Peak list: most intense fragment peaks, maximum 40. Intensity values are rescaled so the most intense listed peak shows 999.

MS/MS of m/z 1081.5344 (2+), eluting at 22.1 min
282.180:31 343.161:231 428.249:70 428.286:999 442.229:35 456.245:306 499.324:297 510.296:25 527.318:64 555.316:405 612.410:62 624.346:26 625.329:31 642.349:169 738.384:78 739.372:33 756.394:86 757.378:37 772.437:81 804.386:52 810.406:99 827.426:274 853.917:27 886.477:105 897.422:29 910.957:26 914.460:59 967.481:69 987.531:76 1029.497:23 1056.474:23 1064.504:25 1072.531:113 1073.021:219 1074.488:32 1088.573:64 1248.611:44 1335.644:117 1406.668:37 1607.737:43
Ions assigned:
y(4)+	428.286
y(5)+ +A	499.324
y(6)+ +L	612.410
y(7)+ +C(+57.02)	772.437
y(8)+ +N	886.477
y(9)+ +T	987.531
y(10)+ +T	1088.573
y(11)+ +C(+57.02)	1248.611
y(12)+ +S	1335.644
y(13)+ +A	1406.668
y(15)+ +SN	1607.737
y(15)++	804.386
y(16)++ +V	853.917
y(18)++ +NI	967.481
b(3)+ +DLN	343.161
b(4)+ +I	456.245
b(5)+ +V	555.316
b(6)+ +S	642.349
b(7)+ +N	756.394
b(8)+ +A	827.426
b(9)+ +S	914.460
b(10)+ +C(+57.02)	1074.488
b(6)-H2O+	624.346
b(6)-NH3+	625.329
b(7)-H2O+	738.384
b(7)-NH3+	739.372
b(8)-NH3+	810.406
b(9)-NH3+	897.422
b(10)-H2O+	1056.474
a(4)+	428.249
a(5)+	527.318
prec-H2O++	1072.531
prec-NH3++	1073.021
int(LAP)	282.180
Peptide call: DLNIVSNASC(+57.02)TTNC(+57.02)LAPLAK, 99%
Molecular formula: C89H152N26O32S2 | Precursor mass error: +1.6 ppm | Cleavages seen: 15 of 19 | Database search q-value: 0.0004 | Protein match: Glyceraldehyde-3-phosphate dehydrogenase (DAPK24_000430, A0AAV5QXE4) | Measured neutral mass: 2161.054 Da

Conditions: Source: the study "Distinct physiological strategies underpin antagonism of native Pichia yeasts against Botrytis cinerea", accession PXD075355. Organisms in this study: Pichia kudriavzevii and Pichia kluyveri. The sample: material: cells from culture; treatment: mono-culture. Protease: trypsin. Instrument | timsTOF Pro.